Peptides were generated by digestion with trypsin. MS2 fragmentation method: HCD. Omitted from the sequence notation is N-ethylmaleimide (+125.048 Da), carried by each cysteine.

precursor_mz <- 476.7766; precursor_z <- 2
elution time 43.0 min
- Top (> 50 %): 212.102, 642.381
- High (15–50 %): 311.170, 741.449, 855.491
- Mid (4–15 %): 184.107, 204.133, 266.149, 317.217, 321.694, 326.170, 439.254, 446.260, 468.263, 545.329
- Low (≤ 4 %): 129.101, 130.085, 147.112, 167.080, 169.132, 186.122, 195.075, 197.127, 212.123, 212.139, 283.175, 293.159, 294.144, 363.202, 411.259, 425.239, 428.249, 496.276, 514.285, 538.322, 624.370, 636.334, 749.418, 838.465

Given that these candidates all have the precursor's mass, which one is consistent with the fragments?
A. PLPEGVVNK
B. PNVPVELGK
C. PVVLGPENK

B (PNVPVELGK). b and y ion matches: 3 for A, 14 for B and 4 for C.

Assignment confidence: firm
Matched peaks: 642.381 (y6) | 212.102 (b2) | 311.170 (b3) | 741.449 (y7) | 855.491 (y8) | 468.263 (precursor-NH3 2+) | 317.217 (y3) | 326.170 (PVE internal) | 204.133 (y2) | 439.254 (PVEL internal) | 446.260 (y4) | 545.329 (y5) | 184.107 (a2) | 321.694 (y6 2+) | 283.175 (a3) | 186.122 (y2-H2O) | 636.334 (b6) | 624.370 (y6-H2O) | 838.465 (y8-NH3) | 129.101 (y1-H2O) | 147.112 (y1) | 197.127 (VP internal) | 496.276 (PVELG internal) | 428.249 (y8 2+) | 169.132 (VP-CO internal) | 294.144 (b3-NH3) | 425.239 (VPVE internal) | 130.085 (y1-NH3) | 749.418 (b7) | 195.075 (b2-NH3) | 293.159 (b3-H2O)